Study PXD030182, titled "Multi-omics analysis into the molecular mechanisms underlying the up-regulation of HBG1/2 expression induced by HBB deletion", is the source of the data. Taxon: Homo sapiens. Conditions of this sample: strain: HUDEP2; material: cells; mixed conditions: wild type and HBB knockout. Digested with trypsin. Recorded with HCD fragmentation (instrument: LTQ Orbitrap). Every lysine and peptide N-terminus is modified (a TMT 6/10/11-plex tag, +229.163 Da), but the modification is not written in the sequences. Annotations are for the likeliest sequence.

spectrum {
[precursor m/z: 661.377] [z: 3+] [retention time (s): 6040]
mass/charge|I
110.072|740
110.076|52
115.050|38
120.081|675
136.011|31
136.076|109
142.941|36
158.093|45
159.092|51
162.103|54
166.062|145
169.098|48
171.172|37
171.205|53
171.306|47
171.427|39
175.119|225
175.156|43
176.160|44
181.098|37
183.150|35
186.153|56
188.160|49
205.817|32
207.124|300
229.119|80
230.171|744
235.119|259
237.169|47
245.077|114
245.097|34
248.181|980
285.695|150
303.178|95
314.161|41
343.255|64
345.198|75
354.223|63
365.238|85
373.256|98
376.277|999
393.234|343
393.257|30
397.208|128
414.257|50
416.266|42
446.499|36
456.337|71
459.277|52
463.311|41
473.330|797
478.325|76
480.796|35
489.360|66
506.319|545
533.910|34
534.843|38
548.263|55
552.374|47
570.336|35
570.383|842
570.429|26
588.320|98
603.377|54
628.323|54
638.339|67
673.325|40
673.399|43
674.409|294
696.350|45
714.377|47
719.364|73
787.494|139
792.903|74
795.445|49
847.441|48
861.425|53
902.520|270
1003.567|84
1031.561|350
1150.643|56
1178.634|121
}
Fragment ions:
376.277 → y1
473.330 → y2
237.169 → y2++
570.383 → y3
285.695 → y3++
354.223 → y4++
795.445 → y12++
393.234 → b1
506.319 → b2
603.377 → b3
674.409 → b4
787.494 → b5
902.520 → b6
1031.561 → b7
1178.634 → b8
552.374 → y3-H2O
365.238 → a1
478.325 → a2
1003.567 → a7
1150.643 → a8
169.098 → int PA
207.124 → int PH-CO
229.119 → int LD
235.119 → int PH
245.077 → int DE
397.208 → int PALD
673.325 → int PALDEF
110.072 → Imm-H
120.081 → Imm-F
136.076 → Imm-Y
230.171 → whole tag
Assignment: YLPALDEFPHPPK
ID confidence: 0.99
Modifications: only the fixed ones
Chemical formula: C90[13C]8H146N18[15N]2O23
Explained intensity: 70%
Cleavages seen: 12 of 12
Taxon: Homo sapiens
Precursor neutral mass: 1981.109 Da
Stretches of unproven order: none